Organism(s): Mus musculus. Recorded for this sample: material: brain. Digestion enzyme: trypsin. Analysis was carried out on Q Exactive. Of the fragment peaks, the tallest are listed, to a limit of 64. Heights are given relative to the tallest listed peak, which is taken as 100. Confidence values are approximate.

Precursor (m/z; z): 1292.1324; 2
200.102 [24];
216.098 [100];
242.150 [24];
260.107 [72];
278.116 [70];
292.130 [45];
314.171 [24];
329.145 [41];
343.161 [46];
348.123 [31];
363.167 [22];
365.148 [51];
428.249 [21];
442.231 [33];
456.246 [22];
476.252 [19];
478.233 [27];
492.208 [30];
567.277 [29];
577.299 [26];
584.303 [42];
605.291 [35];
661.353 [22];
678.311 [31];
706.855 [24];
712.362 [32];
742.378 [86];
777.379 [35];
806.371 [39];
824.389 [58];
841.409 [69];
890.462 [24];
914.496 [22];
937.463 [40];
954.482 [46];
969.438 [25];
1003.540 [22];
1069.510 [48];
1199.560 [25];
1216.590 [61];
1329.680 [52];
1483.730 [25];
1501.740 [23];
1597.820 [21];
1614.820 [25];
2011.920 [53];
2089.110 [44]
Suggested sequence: LDNLQQEIDFLTALYQAELSQM
ID confidence: 0.99
Chemical formula: C114H179N27O39S | Monoisotopic mass: 2582.2574 Da | Error: -2.8 ppm | Cleavages seen: 16 of 21 | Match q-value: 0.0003 | Protein: Keratin, type II cytoskeletal 1 (KRT1, P04264) | Position in protein: 305-326 | Precursor neutral mass: 2582.250 Da | Order not shown by the fragments: L1-N3, T12-A13, A17-E18, Q21-M22
Fragment matches: 216.10 -> int SQ; 260.11 -> y2-H2O; 278.12 -> y2; 841.41 -> b7; 1216.59 -> b10; 824.39 -> b7-NH3; 1329.68 -> b11; 365.15 -> y3; 1069.51 -> b9; 343.16 -> b3; 954.48 -> b8; 292.13 -> int YQ; 584.30 -> b5; 329.15 -> int QAE; 937.46 -> b8-NH3; 806.37 -> y7; 442.23 -> int QAEL; 712.36 -> b6; 348.12 -> y3-NH3; 678.31 -> y6; 492.21 -> int YQAE; 567.28 -> b5-NH3; 478.23 -> y4; 969.44 -> y8; 1199.56 -> b10-NH3; 1483.73 -> b13-H2O; 1614.82 -> b14; 200.10 -> int QA; 242.15 -> int LQ; 314.17 -> int AEL; 1501.74 -> b13; 363.17 -> int YQA; 456.25 -> b4; 428.25 -> a4; 1597.82 -> b14-NH3; 476.25 -> int ALYQ